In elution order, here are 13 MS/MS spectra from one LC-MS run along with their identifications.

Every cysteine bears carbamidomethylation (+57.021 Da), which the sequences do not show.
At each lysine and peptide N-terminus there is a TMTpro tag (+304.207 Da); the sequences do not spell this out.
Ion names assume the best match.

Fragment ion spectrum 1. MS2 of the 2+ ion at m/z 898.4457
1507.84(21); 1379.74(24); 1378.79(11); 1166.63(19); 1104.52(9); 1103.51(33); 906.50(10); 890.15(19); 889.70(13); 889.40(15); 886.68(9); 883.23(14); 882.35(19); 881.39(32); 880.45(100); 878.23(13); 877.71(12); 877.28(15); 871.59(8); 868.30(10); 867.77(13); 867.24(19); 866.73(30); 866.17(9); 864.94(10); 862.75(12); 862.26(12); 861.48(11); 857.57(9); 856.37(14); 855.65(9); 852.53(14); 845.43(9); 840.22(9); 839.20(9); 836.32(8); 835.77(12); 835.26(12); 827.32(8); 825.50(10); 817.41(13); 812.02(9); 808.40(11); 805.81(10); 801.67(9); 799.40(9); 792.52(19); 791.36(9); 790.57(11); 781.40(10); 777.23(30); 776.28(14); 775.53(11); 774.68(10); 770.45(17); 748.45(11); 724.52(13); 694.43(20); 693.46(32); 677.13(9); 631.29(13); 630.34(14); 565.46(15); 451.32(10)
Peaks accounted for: 777.23 = b_5 | 890.15 = y_7 | 776.28 = y_6 | 906.50 = b_6
Top hit: NALSSENSRDENR
Chance of being right: 0.90

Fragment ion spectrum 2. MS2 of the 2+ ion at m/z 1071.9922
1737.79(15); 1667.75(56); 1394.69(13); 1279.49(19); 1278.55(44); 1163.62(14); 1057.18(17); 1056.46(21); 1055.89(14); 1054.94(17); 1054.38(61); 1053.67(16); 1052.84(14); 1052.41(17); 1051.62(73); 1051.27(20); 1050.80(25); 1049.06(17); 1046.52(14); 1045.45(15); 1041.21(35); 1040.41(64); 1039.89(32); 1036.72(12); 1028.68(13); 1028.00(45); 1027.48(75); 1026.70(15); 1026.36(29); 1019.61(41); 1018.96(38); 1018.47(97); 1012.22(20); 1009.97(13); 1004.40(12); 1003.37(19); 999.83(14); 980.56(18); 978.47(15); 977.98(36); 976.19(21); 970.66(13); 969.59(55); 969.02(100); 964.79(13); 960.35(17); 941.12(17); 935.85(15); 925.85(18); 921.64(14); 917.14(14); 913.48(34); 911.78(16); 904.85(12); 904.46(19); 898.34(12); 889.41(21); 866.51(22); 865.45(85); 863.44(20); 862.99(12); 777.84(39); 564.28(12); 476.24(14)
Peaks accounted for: 865.45 = b_6 | 1051.62 = b_8 | 1667.75 = b_13 | 1278.55 = y_12 | 866.51 = b_6 M+1 | 863.44 = y_8 | 1279.49 = y_12 M+1 | 980.56 = b_7 | 960.35 = y_9-NH3 | 1737.79 = y_17 | 1163.62 = y_11 | 476.24 = y_5 | 1394.69 = b_11 | 564.28 = b_3
Top hit: TSASDVDADNNCLGTEVA
Chance of being right: 0.90

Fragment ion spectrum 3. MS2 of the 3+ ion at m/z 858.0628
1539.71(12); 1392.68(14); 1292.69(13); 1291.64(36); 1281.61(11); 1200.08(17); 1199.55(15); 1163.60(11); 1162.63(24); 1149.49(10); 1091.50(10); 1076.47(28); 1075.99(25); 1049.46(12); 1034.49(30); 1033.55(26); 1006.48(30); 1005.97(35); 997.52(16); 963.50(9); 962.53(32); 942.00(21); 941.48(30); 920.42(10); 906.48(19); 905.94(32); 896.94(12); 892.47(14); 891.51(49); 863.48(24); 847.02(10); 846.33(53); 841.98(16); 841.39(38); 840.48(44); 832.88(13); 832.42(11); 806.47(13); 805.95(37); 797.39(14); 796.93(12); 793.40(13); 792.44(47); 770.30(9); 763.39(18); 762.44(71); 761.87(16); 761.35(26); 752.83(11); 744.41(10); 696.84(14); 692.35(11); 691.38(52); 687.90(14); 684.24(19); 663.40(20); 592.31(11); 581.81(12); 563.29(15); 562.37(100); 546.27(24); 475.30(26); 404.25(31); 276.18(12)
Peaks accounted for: 562.37 = y_5 | 762.44 = y_7 | 691.38 = y_6 | 891.51 = y_8 | 792.44 = b_5 | 805.95 = b_14²⁺ | 1291.64 = b_11 | 1005.97 = b_18²⁺ | 905.94 = b_16²⁺ | 962.53 = y_9 | 404.25 = y_3 | 1034.49 = b_8 | 941.48 = b_17²⁺ | 1033.55 = y_10 | 475.30 = y_4 | 1075.99 = b_20-H2O²⁺ | 1162.63 = b_10 | 863.48 = b_6 | 663.40 = b_4 | 763.39 = y_7 M+1 | 1199.55 = b_22²⁺ | 563.29 = y_5 M+1 | 1392.68 = b_12 | 687.90 = b_12-H2O²⁺ | 892.47 = y_8 M+1 | 696.84 = b_12²⁺ or y_13-H2O²⁺ | 793.40 = b_5 M+1 | 1292.69 = b_11 M+1 | 1049.46 = b_19²⁺ | 1539.71 = b_13 | 276.18 = y_2 | 796.93 = b_14-H2O²⁺ | 896.94 = b_16-H2O²⁺ | 581.81 = y_11-H2O²⁺ or b_10²⁺ | 692.35 = y_6 M+1 | 592.31 = b_3 | 1163.60 = b_10 M+1 | 1281.61 = y_12 | 832.42 = b_15-H2O²⁺ | 920.42 = b_7 | 744.41 = y_7-H2O | 963.50 = y_9 M+1 | 770.30 = b_13²⁺ or y_15²⁺
Top hit: SEAAEAGNGAETM(ox)AAEAESAQTR
Chance of being right: 0.99

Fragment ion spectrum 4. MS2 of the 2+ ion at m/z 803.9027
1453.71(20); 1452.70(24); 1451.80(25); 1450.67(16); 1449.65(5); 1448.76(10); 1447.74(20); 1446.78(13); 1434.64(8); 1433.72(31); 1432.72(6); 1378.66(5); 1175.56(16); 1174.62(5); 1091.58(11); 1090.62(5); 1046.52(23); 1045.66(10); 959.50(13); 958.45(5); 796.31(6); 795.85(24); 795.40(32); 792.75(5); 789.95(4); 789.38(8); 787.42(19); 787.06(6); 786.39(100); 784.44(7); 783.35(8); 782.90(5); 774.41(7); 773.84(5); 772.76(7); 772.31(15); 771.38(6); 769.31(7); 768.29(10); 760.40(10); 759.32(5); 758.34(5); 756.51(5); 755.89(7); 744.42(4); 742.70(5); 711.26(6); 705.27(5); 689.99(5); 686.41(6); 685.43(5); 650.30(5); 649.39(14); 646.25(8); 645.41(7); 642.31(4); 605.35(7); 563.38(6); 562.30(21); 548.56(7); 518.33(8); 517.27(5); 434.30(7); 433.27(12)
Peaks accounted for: 795.40 = prec-H2O²⁺ | 795.85 = prec-NH3²⁺ | 562.30 = b_2 | 649.39 = b_3 | 433.27 = b_1 | 1045.66 = y_9 | 646.25 = y_5 | 774.41 = y_6 | 563.38 = b_2 M+1 | 1432.72 = b_10 | 517.27 = y_4 | 1174.62 = y_10 | 958.45 = y_8 | 650.30 = b_3 M+1 | 1090.62 = b_7
Top hit: QESPSQENIDR
Chance of being right: 0.90

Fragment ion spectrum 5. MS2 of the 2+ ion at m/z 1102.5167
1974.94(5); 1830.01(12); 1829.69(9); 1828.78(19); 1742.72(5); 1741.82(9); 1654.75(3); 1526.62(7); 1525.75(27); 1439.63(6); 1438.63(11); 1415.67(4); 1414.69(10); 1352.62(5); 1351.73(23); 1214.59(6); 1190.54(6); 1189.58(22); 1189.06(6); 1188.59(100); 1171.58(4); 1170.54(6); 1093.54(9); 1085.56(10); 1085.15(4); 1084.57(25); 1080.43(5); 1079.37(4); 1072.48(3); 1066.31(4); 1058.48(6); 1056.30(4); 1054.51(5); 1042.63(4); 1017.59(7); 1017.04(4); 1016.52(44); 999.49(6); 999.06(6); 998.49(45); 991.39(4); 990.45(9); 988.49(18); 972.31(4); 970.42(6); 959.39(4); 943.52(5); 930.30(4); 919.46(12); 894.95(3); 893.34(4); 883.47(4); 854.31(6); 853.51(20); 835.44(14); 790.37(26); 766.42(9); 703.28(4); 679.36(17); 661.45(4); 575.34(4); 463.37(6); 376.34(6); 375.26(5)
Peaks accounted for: 1188.59 = y_11 | 998.49 = b_7-H2O | 1016.52 = b_7 | 1525.75 = y_14 | 790.37 = y_7 | 1351.73 = y_12 | 853.51 = b_6 | 1828.78 = y_17 | 988.49 = a_7 | 679.36 = b_4 | 835.44 = b_6-H2O | 919.46 = y_8 | 1438.63 = y_13 | 1414.69 = b_11 | 766.42 = b_5 | 990.45 = y_9 | 1829.69 = y_17 M+1 | 1741.82 = y_16 | 1093.54 = prec-H2O²⁺ | 1526.62 = y_14 M+1 | 1439.63 = y_13 M+1 | 376.34 = b_1 | 1170.54 = y_11-H2O | 1214.59 = b_9 | 463.37 = b_2 | 375.26 = y_3 | 1352.62 = y_12 M+1 | 1742.72 = y_16 M+1 | 991.39 = y_9 M+1 | 575.34 = y_5 | 703.28 = y_6 | 661.45 = b_4-H2O | 1415.67 = b_11 M+1 | 1654.75 = y_15
Top hit: ASSESSYPTAESQAEAER
Chance of being right: 0.99

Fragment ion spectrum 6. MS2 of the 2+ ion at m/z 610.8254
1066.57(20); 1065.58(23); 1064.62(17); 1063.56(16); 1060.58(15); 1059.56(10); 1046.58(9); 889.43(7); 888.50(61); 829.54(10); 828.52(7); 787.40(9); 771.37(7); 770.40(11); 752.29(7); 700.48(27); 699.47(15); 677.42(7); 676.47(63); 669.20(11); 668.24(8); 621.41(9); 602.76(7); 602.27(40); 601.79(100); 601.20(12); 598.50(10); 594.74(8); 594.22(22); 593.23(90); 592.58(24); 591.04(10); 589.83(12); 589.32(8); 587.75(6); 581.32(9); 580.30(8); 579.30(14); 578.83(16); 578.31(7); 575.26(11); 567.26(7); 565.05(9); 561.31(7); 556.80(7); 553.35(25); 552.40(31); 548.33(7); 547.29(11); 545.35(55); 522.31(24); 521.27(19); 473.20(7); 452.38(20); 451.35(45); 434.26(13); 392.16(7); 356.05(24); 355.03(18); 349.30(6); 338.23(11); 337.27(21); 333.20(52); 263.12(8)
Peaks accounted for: 601.79 = prec-H2O²⁺ | 676.47 = b_3 | 888.50 = b_5 | 545.35 = y_5 | 333.20 = y_3 | 434.26 = b_1 | 770.40 = y_7-NH3 | 547.29 = b_2 | 787.40 = y_7 | 1046.58 = b_7 | 889.43 = b_5 M+1 | 677.42 = b_3 M+1 | 771.37 = y_7-NH3 M+1
Top hit: ELEPDASR
Chance of being right: 0.90

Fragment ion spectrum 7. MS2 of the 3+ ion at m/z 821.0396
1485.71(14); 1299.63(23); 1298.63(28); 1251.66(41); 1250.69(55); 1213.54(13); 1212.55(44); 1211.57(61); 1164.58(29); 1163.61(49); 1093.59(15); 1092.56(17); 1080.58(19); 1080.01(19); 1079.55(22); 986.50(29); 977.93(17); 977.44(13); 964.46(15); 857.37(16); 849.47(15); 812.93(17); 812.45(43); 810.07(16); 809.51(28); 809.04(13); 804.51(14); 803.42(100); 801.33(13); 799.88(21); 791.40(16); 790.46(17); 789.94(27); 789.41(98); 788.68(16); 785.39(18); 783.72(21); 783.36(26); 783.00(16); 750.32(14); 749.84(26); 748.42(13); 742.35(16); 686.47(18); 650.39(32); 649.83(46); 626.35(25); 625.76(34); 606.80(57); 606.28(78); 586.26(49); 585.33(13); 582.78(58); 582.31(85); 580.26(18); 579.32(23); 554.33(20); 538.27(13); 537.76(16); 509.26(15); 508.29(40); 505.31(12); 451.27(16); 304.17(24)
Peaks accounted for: 582.31 = b_8²⁺ | 606.28 = y_10²⁺ | 1211.57 = y_10 | 1250.69 = b_9 | 1163.61 = b_8 | 649.83 = y_11²⁺ | 1212.55 = y_10 M+1 | 1251.66 = b_9 M+1 | 508.29 = y_4 | 625.76 = b_9²⁺ | 1164.58 = b_8 M+1 | 986.50 = y_8 | 1298.63 = y_11 | 304.17 = y_2 | 579.32 = y_5 | 1299.63 = y_11 M+1 | 1079.55 = b_17²⁺ | 1092.56 = b_7 | 742.35 = y_6 | 857.37 = y_7 or y_15²⁺ | 451.27 = y_3 | 849.47 = b_5 | 964.46 = b_6 | 509.26 = y_4 M+1 | 1093.59 = b_7 M+1 | 748.42 = b_4 | 977.44 = b_15²⁺ | 505.31 = b_2
Top hit: AEENTDQASPQEDYAGFER
Chance of being right: 0.99

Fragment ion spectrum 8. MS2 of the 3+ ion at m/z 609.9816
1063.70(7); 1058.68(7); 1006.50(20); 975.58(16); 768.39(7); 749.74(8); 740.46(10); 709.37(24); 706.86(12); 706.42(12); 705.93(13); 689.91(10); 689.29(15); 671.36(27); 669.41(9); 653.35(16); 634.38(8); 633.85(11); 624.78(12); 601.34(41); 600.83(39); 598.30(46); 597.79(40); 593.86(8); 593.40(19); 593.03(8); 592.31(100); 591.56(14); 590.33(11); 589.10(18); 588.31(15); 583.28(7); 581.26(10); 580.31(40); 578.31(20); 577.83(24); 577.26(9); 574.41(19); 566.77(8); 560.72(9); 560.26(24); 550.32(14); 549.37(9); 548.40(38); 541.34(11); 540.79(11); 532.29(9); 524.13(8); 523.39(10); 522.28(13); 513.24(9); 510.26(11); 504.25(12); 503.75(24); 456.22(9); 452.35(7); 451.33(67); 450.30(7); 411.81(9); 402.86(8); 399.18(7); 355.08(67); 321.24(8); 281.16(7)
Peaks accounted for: 355.08 = y_3²⁺ or b_3²⁺ | 451.33 = y_1 | 580.31 = y_2 | 560.26 = b_7²⁺ or y_7²⁺ | 709.37 = y_3 or b_3 | 503.75 = b_6²⁺ | 1006.50 = b_6 | 624.78 = b_8²⁺ | 581.26 = y_2 M+1 | 411.81 = y_4²⁺ | 452.35 = y_1 M+1
Top hit: ECDPAELEEK
Chance of being right: 0.99

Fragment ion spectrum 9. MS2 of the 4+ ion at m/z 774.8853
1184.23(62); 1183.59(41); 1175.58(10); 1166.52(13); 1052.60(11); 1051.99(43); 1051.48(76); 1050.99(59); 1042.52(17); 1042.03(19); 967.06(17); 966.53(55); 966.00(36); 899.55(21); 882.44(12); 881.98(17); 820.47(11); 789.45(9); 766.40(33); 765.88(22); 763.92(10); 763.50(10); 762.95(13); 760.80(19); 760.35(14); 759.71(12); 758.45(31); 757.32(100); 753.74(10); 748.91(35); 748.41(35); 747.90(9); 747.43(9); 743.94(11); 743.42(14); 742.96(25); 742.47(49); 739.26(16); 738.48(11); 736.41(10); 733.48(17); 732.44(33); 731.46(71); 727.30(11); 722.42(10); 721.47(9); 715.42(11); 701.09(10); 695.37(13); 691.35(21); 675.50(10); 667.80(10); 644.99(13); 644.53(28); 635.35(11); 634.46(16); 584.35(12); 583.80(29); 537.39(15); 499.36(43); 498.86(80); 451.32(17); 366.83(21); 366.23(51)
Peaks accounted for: 498.86 = y_10²⁺ | 1051.48 = b_18²⁺ | 731.46 = y_7 | 366.23 = y_7²⁺ | 1183.59 = b_21²⁺ | 966.00 = y_19²⁺ | 732.44 = y_7 M+1 | 644.53 = y_19³⁺ | 899.55 = y_9 | 691.35 = b_4 | 881.98 = y_17²⁺ | 634.46 = y_6 | 537.39 = y_5 | 760.35 = b_5-H2O | 1166.52 = b_9
Top hit: ADEASEGDSPAPARPEDTPPAPPPPPAR
Chance of being right: 0.90

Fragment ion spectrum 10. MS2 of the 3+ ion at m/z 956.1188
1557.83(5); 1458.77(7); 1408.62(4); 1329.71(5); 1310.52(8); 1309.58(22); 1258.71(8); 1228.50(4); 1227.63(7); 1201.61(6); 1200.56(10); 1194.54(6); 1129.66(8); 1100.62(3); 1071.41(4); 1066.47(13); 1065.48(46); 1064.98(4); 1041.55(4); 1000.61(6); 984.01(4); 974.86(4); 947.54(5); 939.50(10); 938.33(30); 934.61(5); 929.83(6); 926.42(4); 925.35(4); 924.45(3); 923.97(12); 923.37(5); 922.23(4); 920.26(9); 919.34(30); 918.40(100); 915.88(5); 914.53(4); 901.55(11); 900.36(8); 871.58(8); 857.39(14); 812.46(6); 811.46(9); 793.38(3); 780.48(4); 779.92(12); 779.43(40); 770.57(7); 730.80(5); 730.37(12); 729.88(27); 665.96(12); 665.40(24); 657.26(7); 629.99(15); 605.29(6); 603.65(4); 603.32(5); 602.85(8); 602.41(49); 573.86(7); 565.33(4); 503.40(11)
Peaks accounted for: 918.40 = y_8 | 602.41 = b_3 | 1065.48 = y_9 | 779.43 = b_12²⁺ | 919.34 = y_8 M+1 | 729.88 = b_11²⁺ | 665.40 = b_10²⁺ | 1309.58 = y_11 | 629.99 = b_9²⁺ | 1066.47 = y_9 M+1 | 503.40 = b_2 | 901.55 = b_14²⁺ | 871.58 = b_6 | 1310.52 = y_11 M+1 | 900.36 = y_8-H2O | 1129.66 = b_8 | 1258.71 = b_9 | 770.57 = b_5 | 1458.77 = b_11 | 1000.61 = b_7 | 605.29 = y_5 | 1194.54 = y_10 | 1557.83 = b_12 | 1329.71 = b_10 | 1408.62 = y_12
Top hit: VVVPATEEEAEVDEFPTDGEEDR
Chance of being right: 0.99

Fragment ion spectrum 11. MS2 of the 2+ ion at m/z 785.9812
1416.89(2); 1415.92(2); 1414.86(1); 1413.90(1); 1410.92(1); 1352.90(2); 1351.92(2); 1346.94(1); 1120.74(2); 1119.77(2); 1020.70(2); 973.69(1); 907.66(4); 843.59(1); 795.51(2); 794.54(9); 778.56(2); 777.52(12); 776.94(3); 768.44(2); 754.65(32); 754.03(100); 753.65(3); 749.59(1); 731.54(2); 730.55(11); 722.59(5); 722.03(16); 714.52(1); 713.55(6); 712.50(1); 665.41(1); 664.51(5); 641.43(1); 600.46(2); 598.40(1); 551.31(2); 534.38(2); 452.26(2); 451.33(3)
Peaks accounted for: 794.54 = y_4 | 664.51 = b_3 | 907.66 = y_5 | 451.33 = y_1 | 776.94 = prec-H2O²⁺ | 1020.70 = y_6 | 551.31 = b_2 | 795.51 = y_4 M+1 | 598.40 = y_2 | 973.69 = b_6 | 665.41 = b_3 M+1
Top hit: M(ox)VLLPVM(ox)K
Chance of being right: 0.90

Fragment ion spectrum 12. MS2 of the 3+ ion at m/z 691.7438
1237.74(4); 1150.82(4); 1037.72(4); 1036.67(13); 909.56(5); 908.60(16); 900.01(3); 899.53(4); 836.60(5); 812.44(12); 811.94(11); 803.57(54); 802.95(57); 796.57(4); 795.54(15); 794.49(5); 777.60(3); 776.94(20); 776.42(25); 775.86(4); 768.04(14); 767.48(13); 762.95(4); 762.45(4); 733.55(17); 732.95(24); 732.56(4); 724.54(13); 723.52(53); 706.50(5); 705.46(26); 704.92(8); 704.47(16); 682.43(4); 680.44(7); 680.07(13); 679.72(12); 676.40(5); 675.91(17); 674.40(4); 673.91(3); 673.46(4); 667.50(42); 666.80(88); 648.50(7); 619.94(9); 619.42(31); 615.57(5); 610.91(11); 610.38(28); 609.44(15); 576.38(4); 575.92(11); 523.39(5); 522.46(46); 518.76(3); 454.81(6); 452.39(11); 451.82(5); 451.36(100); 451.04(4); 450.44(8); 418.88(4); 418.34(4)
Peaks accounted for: 451.36 = y_1 | 666.80 = b_9-H2O²⁺ | 802.95 = b_13-H2O²⁺ | 723.52 = y_5 | 522.46 = y_2 | 619.42 = b_8²⁺ | 610.38 = b_8-H2O²⁺ | 705.46 = y_5-H2O | 776.42 = b_12²⁺ | 732.95 = b_11²⁺ | 675.91 = b_9²⁺ | 704.47 = b_10²⁺ | 908.60 = b_5 | 795.54 = b_4 | 609.44 = y_3 | 767.48 = b_12-H2O²⁺ or a_4 | 724.54 = y_5 M+1 | 1036.67 = b_6 | 812.44 = b_13²⁺ | 575.92 = b_7²⁺ | 648.50 = y_4-H2O | 523.39 = y_2 M+1 | 909.56 = b_5 M+1 | 836.60 = y_6 | 1237.74 = b_8 | 1150.82 = b_7 | 796.57 = b_4 M+1 | 418.34 = b_1 | 682.43 = b_3 | 418.88 = y_6²⁺
Top hit: LTYLLQNSLGGSAK
Chance of being right: 0.99

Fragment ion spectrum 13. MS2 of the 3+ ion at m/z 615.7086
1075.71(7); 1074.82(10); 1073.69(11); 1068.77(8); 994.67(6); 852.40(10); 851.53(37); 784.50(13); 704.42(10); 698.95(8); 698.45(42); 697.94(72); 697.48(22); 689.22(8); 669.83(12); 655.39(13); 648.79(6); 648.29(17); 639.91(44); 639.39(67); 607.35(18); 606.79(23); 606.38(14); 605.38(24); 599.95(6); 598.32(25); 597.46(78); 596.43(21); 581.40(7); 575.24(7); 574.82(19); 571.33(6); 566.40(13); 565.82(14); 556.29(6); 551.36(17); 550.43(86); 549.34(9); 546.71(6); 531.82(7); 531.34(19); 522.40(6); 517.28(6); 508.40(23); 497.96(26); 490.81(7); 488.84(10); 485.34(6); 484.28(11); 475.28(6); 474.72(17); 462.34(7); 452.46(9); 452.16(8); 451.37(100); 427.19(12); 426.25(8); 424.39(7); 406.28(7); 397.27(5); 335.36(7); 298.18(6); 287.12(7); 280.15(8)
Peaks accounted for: 451.37 = y_1 | 550.43 = y_2 | 697.94 = b_11²⁺ | 639.39 = b_10-H2O²⁺ | 851.53 = b_6 | 497.96 = y_6²⁺ | 697.48 = y_3 | 531.34 = b_8²⁺ | 574.82 = b_9²⁺ | 474.72 = b_7²⁺ | 551.36 = y_2 M+1 | 565.82 = b_9-H2O²⁺ | 784.50 = y_4 | 704.42 = b_5 | 852.40 = b_6 M+1 | 488.84 = y_6-H2O²⁺ | 426.25 = b_6²⁺ | 571.33 = y_7²⁺ | 522.40 = b_8-H2O²⁺ | 994.67 = y_6
Top hit: GATGIFPLSFVK
Chance of being right: 0.99

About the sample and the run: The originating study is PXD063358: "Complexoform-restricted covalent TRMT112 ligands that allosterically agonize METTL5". Origin (species): Homo sapiens. Cleavage enzyme: trypsin. Fragmented by CID. Fragment m/z values are accurate only to about 0.5.